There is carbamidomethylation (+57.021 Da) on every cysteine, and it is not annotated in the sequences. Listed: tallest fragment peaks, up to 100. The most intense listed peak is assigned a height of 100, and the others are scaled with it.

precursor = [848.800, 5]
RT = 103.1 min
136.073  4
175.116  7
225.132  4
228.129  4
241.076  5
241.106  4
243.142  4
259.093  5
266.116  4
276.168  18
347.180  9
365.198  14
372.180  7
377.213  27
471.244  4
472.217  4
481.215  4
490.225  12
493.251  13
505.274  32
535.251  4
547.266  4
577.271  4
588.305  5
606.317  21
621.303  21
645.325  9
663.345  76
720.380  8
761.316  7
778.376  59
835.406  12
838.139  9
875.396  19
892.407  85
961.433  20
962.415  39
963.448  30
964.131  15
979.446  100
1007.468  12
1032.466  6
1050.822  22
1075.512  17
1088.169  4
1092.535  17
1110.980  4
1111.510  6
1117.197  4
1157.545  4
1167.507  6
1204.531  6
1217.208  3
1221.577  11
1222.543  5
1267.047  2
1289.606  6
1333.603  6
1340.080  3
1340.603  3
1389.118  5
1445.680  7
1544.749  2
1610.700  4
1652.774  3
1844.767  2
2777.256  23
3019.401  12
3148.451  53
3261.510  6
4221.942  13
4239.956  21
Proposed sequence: NIHQQVDGASTSSYNTDHQHLESQVLEELSNDGTQTTR, probability 90%
PTMs: none
Explained intensity: 85%
Cleavages seen: 21 of 37
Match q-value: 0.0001
Precursor neutral mass: 4238.964 Da
Annotated peaks: 175.116 [y1], 276.168 [y2], 377.213 [y3], 505.274 [y4], 606.317 [y5], 663.345 [y6], 778.376 [y7], 892.407 [y8], 979.446 [y9], 490.225 [y9^2], 1092.535 [y10], 1221.577 [y11], 365.198 [b3], 493.251 [b4], 621.303 [b5], 720.380 [b6], 835.406 [b7], 963.448 [b9], 1110.980 [b20^2], 1167.507 [b21^2], 2777.256 [b25], 1389.118 [b25^2], 1445.680 [b26^2], 964.131 [b26^3], 3019.401 [b27], 3148.451 [b28], 3261.510 [b29], 588.305 [y5-H2O], 645.325 [y6-H2O], 961.433 [y9-H2O], 962.415 [y9-NH3], 481.215 [y9-H2O^2], 1075.512 [y10-NH3], 1204.531 [y11-NH3], 1333.603 [y12-NH3], 1544.749 [y14-H2O], 347.180 [b3-H2O], 875.396 [b8-NH3], 1032.466 [b10-H2O], 1267.047 [b23-NH3^2], 4239.956 [p], 259.093 [int(EE)], 372.180 [int(LEE)], 471.244 [int(VLEE)], 136.073 [imm(Y)]

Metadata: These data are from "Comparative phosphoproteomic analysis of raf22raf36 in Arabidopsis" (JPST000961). Taxon: Arabidopsis thaliana. Digestion was done with trypsin. Which instrument? TripleTOF 5600.